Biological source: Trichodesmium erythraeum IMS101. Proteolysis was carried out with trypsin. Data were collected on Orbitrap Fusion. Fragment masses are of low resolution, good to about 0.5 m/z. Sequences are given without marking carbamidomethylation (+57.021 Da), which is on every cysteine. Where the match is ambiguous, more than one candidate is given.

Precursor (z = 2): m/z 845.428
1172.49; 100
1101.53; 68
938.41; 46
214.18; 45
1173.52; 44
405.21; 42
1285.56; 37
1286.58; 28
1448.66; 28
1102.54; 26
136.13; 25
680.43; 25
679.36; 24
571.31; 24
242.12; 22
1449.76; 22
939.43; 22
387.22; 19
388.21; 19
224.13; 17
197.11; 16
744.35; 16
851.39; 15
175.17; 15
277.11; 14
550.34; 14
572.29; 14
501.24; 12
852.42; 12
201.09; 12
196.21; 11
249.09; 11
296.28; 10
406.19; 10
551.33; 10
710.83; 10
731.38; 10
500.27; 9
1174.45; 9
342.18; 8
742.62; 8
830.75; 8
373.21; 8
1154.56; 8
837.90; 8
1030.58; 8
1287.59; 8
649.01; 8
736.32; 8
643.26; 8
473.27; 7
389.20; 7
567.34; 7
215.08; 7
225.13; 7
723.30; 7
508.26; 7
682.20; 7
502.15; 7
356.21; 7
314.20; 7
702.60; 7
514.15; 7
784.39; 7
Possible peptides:
1. QLYIAYSGDELYVR (99%)
Mods: none
Matched intensity: 67%
Backbone bonds with an ion: 9 of 13
From protein: Transglutaminase-like (Tery_1534, Q115K9)
Location: 213-226
Species: Trichodesmium erythraeum
Precursor neutral mass: 1688.841 Da
Identified fragments:
136.13  imm. Y
175.17  y1
214.18  a2
224.13  b2-H2O
242.12  b2
387.22  b3-H2O
405.21  b3
406.19  b3 13C
500.27  b4-H2O
501.24  b4-NH3
550.34  y4
571.31  b5-H2O
643.26  y11²⁺
679.36  y5
851.39  y7
938.41  y8
939.43  y8 13C
1101.53  y9
1102.54  y9 13C
1154.56  y10-H2O
1172.49  y10
1173.52  y10 13C
1285.56  y11
1286.58  y11 13C
1448.66  y12
1449.76  y12 13C